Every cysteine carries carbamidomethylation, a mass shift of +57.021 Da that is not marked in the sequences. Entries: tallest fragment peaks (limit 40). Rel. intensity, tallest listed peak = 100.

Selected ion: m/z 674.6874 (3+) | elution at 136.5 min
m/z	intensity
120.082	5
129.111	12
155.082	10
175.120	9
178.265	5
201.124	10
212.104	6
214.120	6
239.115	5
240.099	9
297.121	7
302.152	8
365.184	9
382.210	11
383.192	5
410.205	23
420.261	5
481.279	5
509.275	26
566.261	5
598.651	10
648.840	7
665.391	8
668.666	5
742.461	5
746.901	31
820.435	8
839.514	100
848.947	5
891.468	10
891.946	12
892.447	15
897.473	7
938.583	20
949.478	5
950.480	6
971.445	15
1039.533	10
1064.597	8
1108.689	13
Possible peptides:
#1 DLPGFPVSAVSGHAGEVVAGR (90%)
Precursor mass error: +3.6 ppm
Matched intensity: 26%
From protein: Purine nucleoside phosphorylase (deoD, Q2KDS0)
Residues: 44-64
Species: Rhizobium etli
Fragment annotation: 120.082: immonium F; 175.120: y1; 201.124: a2; 302.152: PGF internal; 365.184: b4-H2O; 383.192: b4; 598.651: y19 3+; 648.840: y14 2+; 746.901: y16 2+; 820.435: y17 2+; 848.947: y18 2+; 897.473: y19 2+; 1039.533: y11

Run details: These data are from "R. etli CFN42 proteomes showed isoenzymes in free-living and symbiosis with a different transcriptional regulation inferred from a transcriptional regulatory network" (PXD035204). Sampled organism(s): Rhizobium etli CFN 42. Recorded for this sample: strain: CFN42; material: bacteroids from root nodules; setting: symbiosis with Phaseolus vulgaris; time: 18 days post-inoculation. The protein sample was treated with trypsin for digestion. Fragment spectra were generated by HCD and measured on LTQ.